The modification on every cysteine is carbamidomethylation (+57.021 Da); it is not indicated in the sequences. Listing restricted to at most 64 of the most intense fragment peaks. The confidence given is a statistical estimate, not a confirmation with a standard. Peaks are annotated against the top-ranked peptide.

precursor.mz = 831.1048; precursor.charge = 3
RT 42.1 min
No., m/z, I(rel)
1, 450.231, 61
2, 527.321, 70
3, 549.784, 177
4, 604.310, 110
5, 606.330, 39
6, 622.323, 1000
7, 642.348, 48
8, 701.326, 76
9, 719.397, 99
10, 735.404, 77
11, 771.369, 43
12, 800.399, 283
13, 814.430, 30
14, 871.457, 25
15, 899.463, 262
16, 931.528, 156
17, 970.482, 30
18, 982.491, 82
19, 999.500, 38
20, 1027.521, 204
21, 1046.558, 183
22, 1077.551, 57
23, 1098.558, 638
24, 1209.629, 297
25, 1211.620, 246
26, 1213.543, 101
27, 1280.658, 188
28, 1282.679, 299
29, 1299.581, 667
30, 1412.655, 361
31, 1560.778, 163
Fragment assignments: y6 = 622.32 | y7 = 735.40 | y9 = 931.53 | y10 = 1046.56 | y11 = 1209.63 | y12 = 1280.66 | b6 = 701.33 | b7 = 800.40 | b8 = 899.46 | b8 2+ = 450.23 | b9 = 1027.52 | b10 = 1098.56 | b10 2+ = 549.78 | b11 2+ = 606.33 | b12 = 1282.68 | b14 = 1560.78 | y6-H2O = 604.31
Sequence: KWVDGDVVQALAYDVPIPGYGTK
Est. probability: 99%
Modifications: none | Calculated mass: 2490.2795 Da | Precursor error: +5.3 ppm | Bond coverage: 11 of 22

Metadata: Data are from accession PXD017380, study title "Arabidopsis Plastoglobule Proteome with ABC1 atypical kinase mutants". Sampled organism(s): Arabidopsis thaliana. Proteolytic enzyme: trypsin. MS instrument: Q Exactive.